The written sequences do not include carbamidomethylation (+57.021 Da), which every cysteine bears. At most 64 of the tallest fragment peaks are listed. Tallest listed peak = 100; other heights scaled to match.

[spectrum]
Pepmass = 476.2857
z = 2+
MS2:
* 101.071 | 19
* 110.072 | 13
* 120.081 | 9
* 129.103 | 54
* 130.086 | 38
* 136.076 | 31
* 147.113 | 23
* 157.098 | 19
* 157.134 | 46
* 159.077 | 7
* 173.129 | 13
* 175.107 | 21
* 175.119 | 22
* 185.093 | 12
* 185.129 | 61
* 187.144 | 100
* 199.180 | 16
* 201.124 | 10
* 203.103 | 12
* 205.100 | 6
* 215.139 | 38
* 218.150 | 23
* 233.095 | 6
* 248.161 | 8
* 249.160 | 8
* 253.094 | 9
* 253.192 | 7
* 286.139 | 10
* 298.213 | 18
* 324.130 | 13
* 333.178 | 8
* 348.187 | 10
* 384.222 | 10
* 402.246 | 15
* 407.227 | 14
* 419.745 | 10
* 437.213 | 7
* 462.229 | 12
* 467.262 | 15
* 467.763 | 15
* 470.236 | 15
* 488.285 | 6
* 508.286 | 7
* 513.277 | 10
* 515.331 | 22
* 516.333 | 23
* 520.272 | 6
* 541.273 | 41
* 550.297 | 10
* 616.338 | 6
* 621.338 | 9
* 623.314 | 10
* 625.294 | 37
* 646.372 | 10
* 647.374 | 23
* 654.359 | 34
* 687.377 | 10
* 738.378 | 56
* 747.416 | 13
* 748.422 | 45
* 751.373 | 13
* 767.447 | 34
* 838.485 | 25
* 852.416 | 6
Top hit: IALIAHDAK
Est. probability: 99%
PTMs: none
Molecular formula: C43H74N12O12
Calculated monoisotopic mass: 950.5549 Da
Precursor mass error: +2.0 ppm
Share of listed intensity explained: 38%
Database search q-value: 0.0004
From protein: Methylglyoxal synthase (mgsA, Q2SZS7)
Residues: 6-14
Organism: Burkholderia thailandensis
Observed mass: 950.557 Da
Residues the ladder does not order: none
Ion assignments: 110.07 imm H, 129.10 y1-H2O, 130.09 y1-NH3, 147.11 y1, 157.13 a2, 185.13 b2, 201.12 y2-NH3, 218.15 y2, 298.21 b3, 324.13 int(AHD), 333.18 y3, 384.22 y7++, 419.75 y8++, 437.21 int(IAHD), 470.24 y4, 541.27 y5, 654.36 y6, 767.45 y7, 838.49 y8

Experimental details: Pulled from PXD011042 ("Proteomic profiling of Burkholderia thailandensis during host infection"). The study covers Homo sapiens and Burkholderia thailandensis. Sample conditions: extract: total lysate (input); fraction: gel band 10. Enzymatic digestion was performed using trypsin. Data acquired on Q Exactive.